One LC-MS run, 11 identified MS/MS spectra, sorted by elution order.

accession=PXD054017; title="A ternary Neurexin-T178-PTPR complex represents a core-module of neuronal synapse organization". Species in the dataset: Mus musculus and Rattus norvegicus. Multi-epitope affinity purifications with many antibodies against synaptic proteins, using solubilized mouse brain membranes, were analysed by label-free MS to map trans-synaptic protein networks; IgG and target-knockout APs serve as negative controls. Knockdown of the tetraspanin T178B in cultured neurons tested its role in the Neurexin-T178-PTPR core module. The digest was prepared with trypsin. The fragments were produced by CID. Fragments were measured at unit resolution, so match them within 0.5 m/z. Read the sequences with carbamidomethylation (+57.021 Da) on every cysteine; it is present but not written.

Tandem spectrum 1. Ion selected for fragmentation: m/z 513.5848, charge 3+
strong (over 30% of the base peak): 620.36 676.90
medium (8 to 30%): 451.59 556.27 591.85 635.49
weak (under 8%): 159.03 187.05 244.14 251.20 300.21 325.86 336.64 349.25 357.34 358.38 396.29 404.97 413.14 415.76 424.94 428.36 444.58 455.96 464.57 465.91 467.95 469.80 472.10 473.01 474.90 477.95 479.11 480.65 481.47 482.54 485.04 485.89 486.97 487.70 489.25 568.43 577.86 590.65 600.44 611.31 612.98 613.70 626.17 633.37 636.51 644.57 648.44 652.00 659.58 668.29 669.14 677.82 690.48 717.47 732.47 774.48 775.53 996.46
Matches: {"GELGASQEGSEHIPK": 0.90}
Modifications: none; Mass error: -3.0 ppm
Annotation:
| m/z | ion |
|---|---|
| 620.36 | y12^2 |
| 676.90 | y13^2 |
| 451.59 | y13^3 |
| 591.85 | y11^2 or b12^2 |
| 556.27 | y10^2 |
| 187.05 | b2 |
| 300.21 | b3 |
| 244.14 | y2 |

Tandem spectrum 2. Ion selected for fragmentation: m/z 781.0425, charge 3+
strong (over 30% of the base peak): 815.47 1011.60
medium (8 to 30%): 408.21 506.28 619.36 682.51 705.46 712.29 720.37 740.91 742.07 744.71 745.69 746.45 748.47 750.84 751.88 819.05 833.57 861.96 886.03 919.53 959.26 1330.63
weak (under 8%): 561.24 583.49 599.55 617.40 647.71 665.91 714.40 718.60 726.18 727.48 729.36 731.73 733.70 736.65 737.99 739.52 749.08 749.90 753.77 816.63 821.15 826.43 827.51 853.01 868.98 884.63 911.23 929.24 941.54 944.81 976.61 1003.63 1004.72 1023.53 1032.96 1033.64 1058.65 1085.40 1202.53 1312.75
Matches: {"STDSLDGPGEGSVQPVPTTGGPGTK": 0.90}
Modifications: none; Mass error: -1.0 ppm; From protein: Rho GTPase-activating protein 33 (Arhgap33, Q80YF9); Taxon: Mus musculus
Annotation:
| m/z | ion |
|---|---|
| 815.47 | y9 |
| 1011.60 | y11 |
| 1330.63 | b14 |
| 506.28 | y11^2 |
| 861.96 | y19^2 |
| 919.53 | y20^2 |
| 833.57 | y18^2 |
| 619.36 | b6 |
| 408.21 | y9^2 |
| 705.46 | b15-H2O^2 |
| 1202.53 | b13 |
| 665.91 | b14^2 |
| 816.63 | y9 iso1 |
| 714.40 | b15^2 |
| 617.40 | y7 |

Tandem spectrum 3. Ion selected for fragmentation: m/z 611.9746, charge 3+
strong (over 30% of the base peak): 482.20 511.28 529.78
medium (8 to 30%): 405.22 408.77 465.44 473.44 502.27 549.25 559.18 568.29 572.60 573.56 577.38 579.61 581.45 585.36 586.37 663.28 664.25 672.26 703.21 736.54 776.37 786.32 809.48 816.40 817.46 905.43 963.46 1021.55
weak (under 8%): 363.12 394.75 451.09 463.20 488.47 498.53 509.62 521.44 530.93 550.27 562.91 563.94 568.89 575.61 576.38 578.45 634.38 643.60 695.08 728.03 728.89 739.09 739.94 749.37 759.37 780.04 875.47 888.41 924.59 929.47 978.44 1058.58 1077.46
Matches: {"M(+15.99)RVGDQIIEINGESTR": 0.99}
Modifications: oxidation on M1; Mass error: -1.7 ppm
Annotation:
| m/z | ion |
|---|---|
| 529.78 | b9^2 |
| 663.28 | y6 |
| 816.40 | b7 |
| 549.25 | y5 |
| 776.37 | y7 |
| 672.26 | b12^2 |
| 465.44 | b8^2 |
| 905.43 | y8 |
| 586.37 | b10^2 |
| 736.54 | b13^2 |
| 408.77 | b7^2 |
| 664.25 | y6 iso1 |
| 703.21 | b6 |
| 577.38 | b10-H2O^2 |
| 817.46 | b7 iso1 |
| 1058.58 | b9 |
| 363.12 | y3 |
| 888.41 | y8-NH3 |
| 759.37 | y7-NH3 |
| 929.47 | b8 |
| 550.27 | y5 iso1 |
| 780.04 | b14^2 |

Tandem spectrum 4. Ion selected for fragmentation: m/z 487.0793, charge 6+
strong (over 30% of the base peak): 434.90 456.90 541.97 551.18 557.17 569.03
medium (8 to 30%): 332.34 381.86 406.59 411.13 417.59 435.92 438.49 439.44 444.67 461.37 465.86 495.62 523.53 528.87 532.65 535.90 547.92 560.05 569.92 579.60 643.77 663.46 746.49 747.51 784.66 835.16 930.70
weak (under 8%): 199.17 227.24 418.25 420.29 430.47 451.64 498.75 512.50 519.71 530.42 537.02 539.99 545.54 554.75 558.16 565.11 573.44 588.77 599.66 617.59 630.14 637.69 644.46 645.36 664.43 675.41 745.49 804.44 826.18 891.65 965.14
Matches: {"LEERYDDLKEEM(+15.99)TLM(+15.99)LNVPKPGHK": 0.90}
Modifications: oxidation on M12 and oxidation on M15; Mass error: -1.4 ppm
Annotation:
| m/z | ion |
|---|---|
| 569.03 | y10^2 |
| 557.17 | b13^3 |
| 523.53 | b12^3 |
| 381.86 | y7^2 |
| 332.34 | y6^2 |
| 835.16 | b13^2 |
| 461.37 | b7^2 |
| 643.77 | b15^3 |
| 784.66 | b12^2 or b19^3 |
| 495.62 | y9^2 |
| 663.46 | y6 |
| 745.49 | y7-NH3 |
| 891.65 | b14^2 |
| 420.29 | y4-H2O |
| 664.43 | y6 iso1 |
| 965.14 | b15^2 |

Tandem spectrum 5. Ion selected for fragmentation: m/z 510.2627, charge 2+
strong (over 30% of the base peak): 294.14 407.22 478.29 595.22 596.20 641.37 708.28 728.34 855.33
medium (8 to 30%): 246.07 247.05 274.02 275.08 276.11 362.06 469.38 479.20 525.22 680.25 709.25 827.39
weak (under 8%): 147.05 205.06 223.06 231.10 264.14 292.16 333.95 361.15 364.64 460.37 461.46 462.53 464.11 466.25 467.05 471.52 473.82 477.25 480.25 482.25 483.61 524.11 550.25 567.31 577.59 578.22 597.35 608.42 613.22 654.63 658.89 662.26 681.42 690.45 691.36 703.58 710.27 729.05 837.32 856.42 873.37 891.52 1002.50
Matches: {"QYSYALFK": 0.99}
Modifications: none; Mass error: -1.5 ppm
Annotation:
| m/z | ion |
|---|---|
| 478.29 | y4 |
| 728.34 | y6 |
| 708.28 | b6-H2O |
| 294.14 | y2 |
| 407.22 | y3 |
| 595.22 | b5-H2O |
| 641.37 | y5 |
| 855.33 | b7-H2O |
| 479.20 | y4 iso1 |
| 525.22 | b4-NH3 |
| 274.02 | b2-H2O |
| 362.06 | b3-NH3 |
| 276.11 | y2-H2O |
| 364.64 | y6^2 |
| 264.14 | a2 |
| 524.11 | b4-H2O |
| 361.15 | b3-H2O |
| 292.16 | b2 |
| 147.05 | y1 |
| 613.22 | b5 |
| 891.52 | y7 |

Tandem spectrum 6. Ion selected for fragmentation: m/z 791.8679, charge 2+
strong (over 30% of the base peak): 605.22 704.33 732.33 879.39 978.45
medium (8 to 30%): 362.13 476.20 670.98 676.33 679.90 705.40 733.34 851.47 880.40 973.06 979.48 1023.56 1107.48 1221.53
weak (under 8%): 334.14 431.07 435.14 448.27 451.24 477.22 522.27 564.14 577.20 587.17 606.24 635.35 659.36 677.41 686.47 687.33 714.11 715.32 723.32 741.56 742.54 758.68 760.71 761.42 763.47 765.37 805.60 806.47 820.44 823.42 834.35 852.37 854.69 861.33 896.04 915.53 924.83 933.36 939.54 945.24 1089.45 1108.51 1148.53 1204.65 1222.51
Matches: {"(-17.03)-QLHNEVFPAEMER": 0.99}
Modifications: cyclisation to pyroglutamate on the N-terminus; Mass error: -2.1 ppm
Annotation:
| m/z | ion |
|---|---|
| 732.33 | y6 |
| 879.39 | y7 |
| 704.33 | b6 |
| 605.22 | b5 |
| 978.45 | y8 |
| 851.47 | b7 |
| 880.40 | y7 iso1 |
| 476.20 | b4 |
| 733.34 | y6 iso1 |
| 1221.53 | y10 |
| 1107.48 | y9 |
| 362.13 | b3 |
| 679.90 | y11^2 |
| 676.33 | a6 |
| 979.48 | y8 iso1 |
| 705.40 | b6 iso1 |
| 670.98 | y11-H2O^2 |
| 606.24 | b5 iso1 |
| 687.33 | b6-NH3 |
| 852.37 | b7 iso1 |
| 635.35 | y5 |
| 577.20 | a5 |
| 823.42 | a7 |
| 435.14 | y3 |
| 861.33 | y7-H2O |
| 834.35 | b7-NH3 |
| 1108.51 | y9 iso1 |
| 1222.51 | y10 iso1 |
| 564.14 | y4 |
| 477.22 | b4 iso1 |
| 334.14 | a3 |
| 1089.45 | y9-H2O |
| 1148.53 | b10 |
| 448.27 | a4 |
| 587.17 | b5-H2O |

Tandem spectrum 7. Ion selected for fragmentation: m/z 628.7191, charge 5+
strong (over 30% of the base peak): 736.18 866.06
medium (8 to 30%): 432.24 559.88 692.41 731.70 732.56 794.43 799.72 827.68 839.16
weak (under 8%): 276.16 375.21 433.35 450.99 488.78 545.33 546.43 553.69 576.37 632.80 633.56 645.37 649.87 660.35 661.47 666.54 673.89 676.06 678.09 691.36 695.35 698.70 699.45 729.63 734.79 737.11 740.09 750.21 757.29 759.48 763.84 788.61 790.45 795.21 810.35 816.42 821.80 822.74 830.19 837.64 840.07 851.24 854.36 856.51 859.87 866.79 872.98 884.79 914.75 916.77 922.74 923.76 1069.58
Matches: {"AQFLDHEIDGSHLPALTKEDYVDLGVTR": 0.99}
Modifications: none; Mass error: -1.0 ppm
Annotation:
| m/z | ion |
|---|---|
| 866.06 | b23^3 |
| 432.24 | y4 |
| 839.16 | y15^2 |
| 794.43 | b21^3 |
| 559.88 | y15^3 |
| 827.68 | b22^3 |
| 545.33 | y5 |
| 660.35 | y6 |
| 433.35 | y4 iso1 |
| 816.42 | b15^2 |
| 375.21 | y3 |
| 872.98 | b16^2 |
| 546.43 | y5 iso1 |
| 759.48 | y7 |
| 1069.58 | b9 |
| 790.45 | y14^2 |
| 276.16 | y2 |

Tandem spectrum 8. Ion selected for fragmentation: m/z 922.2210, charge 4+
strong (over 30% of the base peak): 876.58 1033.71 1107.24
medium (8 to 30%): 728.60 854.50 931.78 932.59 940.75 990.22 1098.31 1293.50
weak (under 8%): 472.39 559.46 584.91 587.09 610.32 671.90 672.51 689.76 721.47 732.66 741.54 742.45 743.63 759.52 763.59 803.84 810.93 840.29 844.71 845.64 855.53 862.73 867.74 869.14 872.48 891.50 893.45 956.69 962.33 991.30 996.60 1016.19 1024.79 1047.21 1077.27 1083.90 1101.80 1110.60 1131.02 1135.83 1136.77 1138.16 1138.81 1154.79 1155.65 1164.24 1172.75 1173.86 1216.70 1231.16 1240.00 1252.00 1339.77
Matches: {"LFGLGASLLTQASTLM(+15.99)SVQPEADTQGQPSPSKGQPK": 0.90}
Modifications: oxidation on M16; Mass error: -3.3 ppm; From protein: Protein bassoon (Bsn, O88737); Taxon: Mus musculus
Annotation:
| m/z | ion |
|---|---|
| 876.58 | y17^2 |
| 1107.24 | y21^2 |
| 1033.71 | y20^2 |
| 931.78 | y18-H2O^2 or y18-NH3^2 |
| 990.22 | y19^2 |
| 940.75 | y18^2 |
| 1098.31 | y21-H2O^2 |
| 1293.50 | y25^2 |
| 854.50 | b9-H2O or b17^2 |
| 1172.75 | b12 |
| 872.48 | b9 |
| 1110.60 | y11 |
| 1173.86 | b12 iso1 |
| 559.46 | b6 |
| 1339.77 | y13 |
| 759.52 | b8 |

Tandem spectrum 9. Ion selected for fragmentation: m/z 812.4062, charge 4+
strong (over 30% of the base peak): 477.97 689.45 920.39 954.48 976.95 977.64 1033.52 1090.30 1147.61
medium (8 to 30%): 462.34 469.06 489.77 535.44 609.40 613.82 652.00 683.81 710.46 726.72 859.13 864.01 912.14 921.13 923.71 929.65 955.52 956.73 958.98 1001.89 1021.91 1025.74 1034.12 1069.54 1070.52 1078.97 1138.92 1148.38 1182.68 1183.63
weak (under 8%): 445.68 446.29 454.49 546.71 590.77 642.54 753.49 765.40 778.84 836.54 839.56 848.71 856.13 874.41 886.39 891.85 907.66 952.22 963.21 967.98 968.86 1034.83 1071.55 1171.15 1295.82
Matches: {"GHTGIGELAAALNEFDNKIILDPM(+15.99)TFSEAR": 0.99}
Modifications: oxidation on M24; Mass error: -2.1 ppm
Annotation:
| m/z | ion |
|---|---|
| 976.95 | b19^2 |
| 1033.52 | b20^2 |
| 477.97 | y8^2 |
| 920.39 | b18^2 |
| 689.45 | b20^3 |
| 954.48 | y8 |
| 955.52 | y8 iso1 |
| 613.82 | b18^3 |
| 1069.54 | y9 |
| 535.44 | y9^2 |
| 1182.68 | y10 |
| 1078.97 | y18^2 |
| 1070.52 | y9 iso1 |
| 1021.91 | y17^2 |
| 710.46 | y6 |
| 1183.63 | y10 iso1 |
| 462.34 | y4 |
| 609.40 | y5 |
| 489.77 | b11^2 |
| 1295.82 | y11 |
| 765.40 | b8 |
| 836.54 | b9 |
| 907.66 | b10 |
| 856.13 | b17^2 |
| 454.49 | b10^2 |

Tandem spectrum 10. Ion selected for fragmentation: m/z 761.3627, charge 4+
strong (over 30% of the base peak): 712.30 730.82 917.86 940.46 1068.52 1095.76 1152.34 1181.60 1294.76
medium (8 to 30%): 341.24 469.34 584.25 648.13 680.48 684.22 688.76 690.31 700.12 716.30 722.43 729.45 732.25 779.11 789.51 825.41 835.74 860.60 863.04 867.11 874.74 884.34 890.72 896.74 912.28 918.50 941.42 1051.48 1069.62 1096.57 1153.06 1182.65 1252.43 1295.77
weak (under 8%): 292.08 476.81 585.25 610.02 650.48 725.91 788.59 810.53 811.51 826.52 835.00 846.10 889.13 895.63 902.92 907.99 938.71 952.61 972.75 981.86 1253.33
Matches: {"YQTM(+15.99)SILPMELYKEFAEYVTNHYR": 0.98}
Modifications: oxidation on M4; Mass error: -2.8 ppm
Annotation:
| m/z | ion |
|---|---|
| 917.86 | y22^3 |
| 730.82 | y17^3 |
| 1095.76 | y17^2 |
| 712.30 | a6 |
| 1152.34 | y18^2 or y9 |
| 1252.43 | y20^2 |
| 690.31 | y5 |
| 825.41 | a7 |
| 884.34 | y21^3 |
| 779.11 | y12^2 |
| 789.51 | y6 |
| 860.60 | y13^2 |
| 722.43 | b6-H2O |
| 907.99 | y14-H2O^2 |
| 476.81 | y7^2 |
| 952.61 | y7 |
| 292.08 | b2 |
| 650.48 | y10^2 |

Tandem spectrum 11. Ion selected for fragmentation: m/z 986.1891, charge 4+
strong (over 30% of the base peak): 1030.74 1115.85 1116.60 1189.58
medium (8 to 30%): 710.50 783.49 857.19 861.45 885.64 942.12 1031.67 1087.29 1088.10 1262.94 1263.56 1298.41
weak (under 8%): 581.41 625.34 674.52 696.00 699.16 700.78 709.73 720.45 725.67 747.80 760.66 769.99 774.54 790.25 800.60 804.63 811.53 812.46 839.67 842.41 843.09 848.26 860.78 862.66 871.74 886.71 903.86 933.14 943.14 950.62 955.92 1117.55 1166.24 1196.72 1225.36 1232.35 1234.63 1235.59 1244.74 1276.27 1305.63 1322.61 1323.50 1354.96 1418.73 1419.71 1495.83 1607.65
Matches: {"HECISAYDEELAFFGLIPEIIGDCCYEEYKDR": 0.90}
Modifications: only the fixed ones; Mass error: +0.1 ppm
Annotation:
| m/z | ion |
|---|---|
| 1115.85 | y18^2 |
| 1030.74 | y16^2 |
| 1262.94 | y20^2 |
| 1087.29 | y17^2 |
| 885.64 | b15^2 |
| 857.19 | b14^2 |
| 710.50 | y5 |
| 783.49 | b13^2 |
| 1298.41 | y21^2 |
| 942.12 | b16^2 |
| 861.45 | b7 |
| 839.67 | y6 |
| 1234.63 | b10 |
| 581.41 | y4 |
| 1322.61 | y9 |
| 1235.59 | b10 iso1 |
| 1354.96 | y22^2 |
| 1305.63 | y9-NH3 |
| 1418.73 | b12 |